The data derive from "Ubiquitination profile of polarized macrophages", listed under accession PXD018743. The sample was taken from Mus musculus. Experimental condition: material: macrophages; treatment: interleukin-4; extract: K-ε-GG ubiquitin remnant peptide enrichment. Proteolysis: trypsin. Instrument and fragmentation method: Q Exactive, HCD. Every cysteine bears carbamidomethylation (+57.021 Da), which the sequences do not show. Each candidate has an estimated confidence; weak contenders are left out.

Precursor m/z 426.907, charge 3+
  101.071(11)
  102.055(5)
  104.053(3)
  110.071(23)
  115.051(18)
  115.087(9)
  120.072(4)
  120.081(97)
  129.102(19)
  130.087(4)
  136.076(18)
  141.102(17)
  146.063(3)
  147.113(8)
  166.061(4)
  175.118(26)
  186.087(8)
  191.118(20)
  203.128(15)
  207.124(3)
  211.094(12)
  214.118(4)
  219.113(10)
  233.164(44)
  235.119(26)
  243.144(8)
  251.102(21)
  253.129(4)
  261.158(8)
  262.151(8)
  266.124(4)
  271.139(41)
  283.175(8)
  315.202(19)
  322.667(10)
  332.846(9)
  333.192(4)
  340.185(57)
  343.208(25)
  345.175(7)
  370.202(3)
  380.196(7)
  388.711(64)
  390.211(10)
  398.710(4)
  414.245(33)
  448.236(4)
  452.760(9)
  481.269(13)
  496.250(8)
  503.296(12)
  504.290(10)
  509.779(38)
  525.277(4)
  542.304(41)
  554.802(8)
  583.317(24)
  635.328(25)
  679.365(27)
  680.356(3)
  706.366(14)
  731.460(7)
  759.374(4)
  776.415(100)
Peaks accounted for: 175.118 is y1; 343.208 is y3; 414.245 is y4; 542.304 is y5; 679.365 is y6; 340.185 is y6++; 776.415 is y7; 388.711 is y7++; 509.779 is y8++; 583.317 is y9++; 261.158 is b2; 503.296 is b3; 525.277 is y5-NH3; 380.196 is y7-NH3++; 233.164 is a2; 207.124 is int PH-CO; 235.119 is int PH; 266.124 is int HQ; 390.211 is int FK(gg); 101.071 is immonium Q; 110.071 is immonium H; 120.081 is immonium F
Peptide call: LFK(gg)PHQAPAR
Confidence: confident
PTMs: a diglycine remnant of ubiquitin on K3
Chemical formula: C58H91N19O14
Bonds covered: 8 of 9
From protein: Eukaryotic translation initiation factor 3 subunit H (Eif3h, Q91WK2)
Position in protein: 304-313
Organism: Mus musculus
Measured neutral mass: 1277.699 Da